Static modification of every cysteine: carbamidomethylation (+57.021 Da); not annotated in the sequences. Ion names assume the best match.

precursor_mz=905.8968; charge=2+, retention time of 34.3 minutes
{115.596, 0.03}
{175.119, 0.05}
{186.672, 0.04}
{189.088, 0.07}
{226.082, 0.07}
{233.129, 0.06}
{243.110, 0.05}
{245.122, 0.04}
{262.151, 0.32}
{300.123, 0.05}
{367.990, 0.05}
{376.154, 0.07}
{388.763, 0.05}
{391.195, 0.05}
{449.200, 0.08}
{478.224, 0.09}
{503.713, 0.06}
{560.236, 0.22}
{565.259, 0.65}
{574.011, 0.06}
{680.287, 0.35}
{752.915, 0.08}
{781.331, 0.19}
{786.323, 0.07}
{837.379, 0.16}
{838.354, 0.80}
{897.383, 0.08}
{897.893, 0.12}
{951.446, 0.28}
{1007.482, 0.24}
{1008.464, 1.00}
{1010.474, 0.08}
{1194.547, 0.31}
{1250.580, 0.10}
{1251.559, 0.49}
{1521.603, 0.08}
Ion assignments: 175.119: y1 +R, 262.151: y2 +S, 391.195: y3 +E, 478.224: y4 +S, 565.259: y5 +S, 680.287: y6 +N[Deamidated], 781.331: y7 +T, 838.354: y8 +G, 951.446: y9 +L, 1008.464: y10 +G, 1194.547: y11 +W, 1251.559: y12 +G, 189.088: b2 +TS, 560.236: b5 +ENQ, 245.122: y2-NH3, 300.123: b3-H2O, 897.383: p-NH3 2+, 243.110: internal NQ
Match: TSENQGWGLGTN[Deamidated]SSESR (secure, 99%)
Mods: deamidation on N12 | Theoretical neutral mass: 1809.7765 Da | Backbone bonds with an ion: 13 of 16 | Source protein: Ataxin-7-like protein 3 (ATXN7L3, Q14CW9) | Protein positions: 290-306 | Precursor neutral mass: 1809.779 Da

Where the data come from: The sample originates from Homo sapiens. Proteins were cut into peptides with trypsin. Fragmentation was carried out by HCD.